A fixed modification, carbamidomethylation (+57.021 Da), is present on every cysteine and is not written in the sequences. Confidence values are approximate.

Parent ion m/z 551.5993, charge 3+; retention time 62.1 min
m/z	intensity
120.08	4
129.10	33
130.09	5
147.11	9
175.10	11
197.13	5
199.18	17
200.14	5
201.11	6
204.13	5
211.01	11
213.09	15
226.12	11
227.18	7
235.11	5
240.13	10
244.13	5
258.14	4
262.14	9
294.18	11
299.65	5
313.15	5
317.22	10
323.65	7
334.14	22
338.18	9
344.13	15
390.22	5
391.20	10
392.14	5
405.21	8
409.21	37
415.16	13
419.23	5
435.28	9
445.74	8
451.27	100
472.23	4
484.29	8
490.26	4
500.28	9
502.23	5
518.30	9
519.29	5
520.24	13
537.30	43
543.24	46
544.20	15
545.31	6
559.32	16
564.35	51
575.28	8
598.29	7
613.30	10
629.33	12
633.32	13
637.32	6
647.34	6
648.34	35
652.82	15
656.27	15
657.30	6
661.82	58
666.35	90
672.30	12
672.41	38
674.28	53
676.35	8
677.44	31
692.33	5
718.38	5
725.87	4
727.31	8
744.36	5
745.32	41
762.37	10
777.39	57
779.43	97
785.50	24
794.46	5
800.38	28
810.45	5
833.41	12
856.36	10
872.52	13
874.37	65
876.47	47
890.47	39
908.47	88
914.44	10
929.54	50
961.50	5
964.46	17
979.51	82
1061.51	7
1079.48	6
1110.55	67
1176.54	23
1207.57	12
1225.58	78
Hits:
#1 SDKPDMAEIEKFDK (confident)
Calculated monoisotopic mass: 1651.7763 Da
Precursor mass error: -0.2 ppm
Cleavages seen: 12 of 13
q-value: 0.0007
From protein: Thymosin beta-4 (TMSB4X, P62328)
Taxon: Homo sapiens
Order not fixed by the main ion series: S1-D2
Peak identities:
| m/z | ion |
|---|---|
| 779.43 | y6 |
| 666.35 | y5 |
| 908.47 | y7 |
| 979.51 | y8 |
| 1225.58 | y10 |
| 1110.55 | y9 |
| 874.37 | b8 |
| 661.82 | y11 2+ |
| 674.28 | b6 |
| 543.24 | b5 |
| 537.30 | y4 |
| 745.32 | b7 |
| 890.47 | y7-H2O |
| 409.21 | y3 |
| 648.34 | y5-H2O |
| 129.10 | y1-H2O |
| 656.27 | b6-H2O |
| 213.09 | internal PD |
| 652.82 | y11-H2O 2+ |
| 344.13 | internal PDM |
| 520.24 | internal EKFD |
| 415.16 | internal PDMA |
| 1207.57 | y10-H2O |
| 240.13 | internal EK-H2O |
| 856.36 | b8-H2O |
| 391.20 | y3-H2O |
| 613.30 | y10 2+ |
| 147.11 | y1 |
| 518.30 | internal IEKF |
| 262.14 | y2 |
| 445.74 | y7-H2O 2+ |
| 727.31 | b7-H2O |
| 405.21 | internal EKF |
| 657.30 | internal PDMAEI |
| 313.15 | b3-H2O |
| 244.13 | y2-H2O |
| 390.22 | y6 2+ |
| 961.50 | y8-H2O |
| 130.09 | y1-NH3 |
| 519.29 | y4-H2O |
| 725.87 | y12 2+ |
| 490.26 | y8 2+ |
| 120.08 | imm F |
| 472.23 | internal KPDM |
| 258.14 | internal EK |
Probably mixed in: SSGSLLNNAIK (2+), giving y5 559.32, y6 672.41, y8 872.52, y9 929.54

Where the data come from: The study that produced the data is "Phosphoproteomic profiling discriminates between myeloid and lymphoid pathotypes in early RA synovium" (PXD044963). The sample originates from Homo sapiens. The sample: material: synovial tissue biopsy; clinical group: rheumatoid arthritis, myeloid pathotype; treatment: none (treatment-naive); extract: total proteome. Digestion protease: trypsin. MS instrument: Q Exactive.